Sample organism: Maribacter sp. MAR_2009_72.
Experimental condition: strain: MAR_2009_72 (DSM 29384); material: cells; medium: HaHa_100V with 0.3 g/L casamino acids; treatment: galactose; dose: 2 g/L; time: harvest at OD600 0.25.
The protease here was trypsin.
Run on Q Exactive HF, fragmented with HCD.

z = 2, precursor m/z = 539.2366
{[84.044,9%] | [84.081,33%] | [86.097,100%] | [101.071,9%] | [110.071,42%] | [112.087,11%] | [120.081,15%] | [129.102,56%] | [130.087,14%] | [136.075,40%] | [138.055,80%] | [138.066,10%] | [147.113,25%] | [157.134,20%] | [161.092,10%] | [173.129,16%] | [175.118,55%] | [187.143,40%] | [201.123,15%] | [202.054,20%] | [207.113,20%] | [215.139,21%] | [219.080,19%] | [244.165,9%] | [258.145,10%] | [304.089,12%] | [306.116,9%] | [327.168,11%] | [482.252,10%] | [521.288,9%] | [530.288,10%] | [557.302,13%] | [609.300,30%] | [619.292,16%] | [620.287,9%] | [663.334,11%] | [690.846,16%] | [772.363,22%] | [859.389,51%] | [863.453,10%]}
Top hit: AM[Oxidation]SYGYVDR, probability 0.99
Modifications: oxidation on M2 | Calculated mass: 1076.4597 Da | Precursor error: -1.0 ppm | Explained intensity: 25% | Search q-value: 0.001 | Observed mass: 1076.459 Da | Residues the ladder does not order: A1-M2, G5-D8
Peak assignments:
{[84.044,9%] (unknown) | [84.081,33%] (unknown) | [86.097,100%] (unknown) | [101.071,9%] (unknown) | [110.071,42%] (unknown) | [112.087,11%] (imm R-NH3) | [120.081,15%] (unknown) | [129.102,56%] (unknown) | [130.087,14%] (unknown) | [136.075,40%] (imm Y) | [138.055,80%] (unknown) | [138.066,10%] (unknown) | [147.113,25%] (unknown) | [157.134,20%] (unknown) | [161.092,10%] (unknown) | [173.129,16%] (unknown) | [175.118,55%] (y1) | [187.143,40%] (unknown) | [201.123,15%] (unknown) | [202.054,20%] (unknown) | [207.113,20%] (unknown) | [215.139,21%] (unknown) | [219.080,19%] (b2) | [244.165,9%] (unknown) | [258.145,10%] (unknown) | [304.089,12%] (unknown) | [306.116,9%] (b3) | [327.168,11%] (unknown) | [482.252,10%] (unknown) | [521.288,9%] (unknown) | [530.288,10%] (unknown) | [557.302,13%] (unknown) | [609.300,30%] (y5) | [619.292,16%] (unknown) | [620.287,9%] (unknown) | [663.334,11%] (unknown) | [690.846,16%] (unknown) | [772.363,22%] (y6) | [859.389,51%] (y7) | [863.453,10%] (unknown)}